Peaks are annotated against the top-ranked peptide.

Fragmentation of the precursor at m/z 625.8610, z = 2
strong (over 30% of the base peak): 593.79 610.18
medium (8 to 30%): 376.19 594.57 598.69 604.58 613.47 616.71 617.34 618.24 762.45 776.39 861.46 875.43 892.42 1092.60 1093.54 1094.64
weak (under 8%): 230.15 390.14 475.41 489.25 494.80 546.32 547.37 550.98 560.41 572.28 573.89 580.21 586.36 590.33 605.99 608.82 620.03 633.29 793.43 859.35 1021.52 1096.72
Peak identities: y1 (376.19), y2 (475.41), y3 (546.32), y4 (633.29), y5 (762.45), y6 (861.46), b1 (390.14), b2 (489.25), b3 (618.24), b5 (776.39), b6 (875.43), a3 (590.33), parent-H2O++ (616.71)
Interpretation: [+229.1629]-C[+57.0215]VESAVK[+229.1629] [confident, 99%]
Calculated monoisotopic mass: 1249.7106 Da
Error: -2.5 ppm
Share of listed intensity explained: 28%
Protein's organism: Rattus norvegicus
Neutral mass: 1249.707 Da
Order not shown by the fragments: none

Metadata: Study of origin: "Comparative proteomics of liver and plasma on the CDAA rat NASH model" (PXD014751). Origin (species): Rattus norvegicus. The sample: strain: Han Wistar (RjHan:WI); time: 12 weeks on diet; diet: CDAA and CSAA animals mixed in one TMT plex. Digestion of the proteins employed trypsin. Mass spectrometer: Orbitrap Fusion Lumos. Fragmentation method: CID. MS2 resolution: low (0.5 m/z tolerance).